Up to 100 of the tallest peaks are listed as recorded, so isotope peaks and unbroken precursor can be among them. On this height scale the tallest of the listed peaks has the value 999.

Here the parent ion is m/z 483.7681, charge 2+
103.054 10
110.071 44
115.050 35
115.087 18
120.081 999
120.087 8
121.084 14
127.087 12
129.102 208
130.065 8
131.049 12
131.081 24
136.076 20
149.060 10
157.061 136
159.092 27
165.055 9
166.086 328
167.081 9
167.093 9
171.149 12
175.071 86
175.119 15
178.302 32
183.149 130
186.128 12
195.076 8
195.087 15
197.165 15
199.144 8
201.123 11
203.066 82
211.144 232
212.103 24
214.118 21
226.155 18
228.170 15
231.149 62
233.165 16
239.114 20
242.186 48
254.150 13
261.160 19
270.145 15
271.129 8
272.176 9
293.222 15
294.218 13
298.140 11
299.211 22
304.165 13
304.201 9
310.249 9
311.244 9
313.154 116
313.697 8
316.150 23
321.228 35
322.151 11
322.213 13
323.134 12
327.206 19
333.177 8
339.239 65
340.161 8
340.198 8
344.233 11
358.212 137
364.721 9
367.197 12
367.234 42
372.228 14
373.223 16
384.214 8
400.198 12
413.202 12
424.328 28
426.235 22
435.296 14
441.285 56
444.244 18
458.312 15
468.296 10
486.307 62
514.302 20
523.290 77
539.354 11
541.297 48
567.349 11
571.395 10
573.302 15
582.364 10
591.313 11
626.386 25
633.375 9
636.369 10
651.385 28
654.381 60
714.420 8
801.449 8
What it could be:
1) SDLKPLFF (confidence 99%)
Modifications: none; Molecular formula: C48H71N9O12; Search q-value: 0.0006; Residues whose order the peaks leave open: S1-D2
Fragment ions:
166.086 → y1
313.154 → y2
426.235 → y3
523.290 → y4
651.385 → y5
203.066 → b2
316.150 → b3
444.244 → b4
541.297 → b5
654.381 → b6
801.449 → b7
298.140 → b3-H2O
636.369 → b6-H2O
175.071 → a2
626.386 → a6
183.149 → int PL-CO
211.144 → int PL
226.155 → int KP
233.165 → int LF-CO
242.186 → int LK
261.160 → int LF
339.239 → int LKP
358.212 → int PLF
486.307 → int KPLF
120.081 → immonium F
121.084 → immonium F M+1

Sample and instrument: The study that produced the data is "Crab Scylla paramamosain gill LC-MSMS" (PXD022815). Sample: Scylla paramamosain. Proteins were subjected to digestion with trypsin. Measured on Orbitrap Fusion Lumos (HCD).